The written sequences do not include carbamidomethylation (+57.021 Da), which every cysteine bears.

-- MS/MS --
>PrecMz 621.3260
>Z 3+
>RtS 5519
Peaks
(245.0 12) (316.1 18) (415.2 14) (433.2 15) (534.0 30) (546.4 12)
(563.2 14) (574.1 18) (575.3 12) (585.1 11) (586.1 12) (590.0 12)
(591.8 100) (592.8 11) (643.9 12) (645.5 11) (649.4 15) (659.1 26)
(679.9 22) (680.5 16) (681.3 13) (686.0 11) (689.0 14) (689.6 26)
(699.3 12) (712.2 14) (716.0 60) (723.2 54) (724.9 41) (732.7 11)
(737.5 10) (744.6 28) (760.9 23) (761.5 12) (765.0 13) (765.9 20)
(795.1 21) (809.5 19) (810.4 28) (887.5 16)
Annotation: b14 2+ 659.1 | b16 2+ 765.9 | y17 2+ 809.5 | b12 2+ 574.1 | b3 316.1 | y4 433.2 | b6 649.4 | y14 2+ 689.0 | b4 415.2 | b2 245.0 | y7-NH3 699.3 | y5 546.4 | y6 645.5
Best match: DEAVAYGAAVQAAVLTNKA (confidence 0.99)
Calculated mass: 1860.9581 Da | Mass error: -1.1 ppm | Cleavages seen: 10 of 18 | Source protein: Ribosome-associated molecular chaperone sks2 (sks2, Q10284) | Residues: 368-386 | Species: Schizosaccharomyces pombe | Observed mass: 1860.956 Da | Residues the ladder does not order: D1-E2, G7-A12, N17-A19

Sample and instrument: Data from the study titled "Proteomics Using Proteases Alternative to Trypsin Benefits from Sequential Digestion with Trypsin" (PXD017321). Source organism: Schizosaccharomyces pombe OY26. Cells lysed in RIPA with protease inhibitors, short in-gel run on 4-12% Bis-Tris gel, reduction/alkylation, in-gel digestion (AspN or GluC, 16 h), C18 StageTip desalting; nanoLC C18 110 min gradient, Orbitrap Elite, top-20 CID in ion trap. Recorded for this sample: strain: oy26; material: whole cell lysate; extract: in-gel digest with AspN. enzyme=Asp-N. Instrument: LTQ Orbitrap Elite; fragmentation: CID. Fragment tolerance: 0.5 m/z.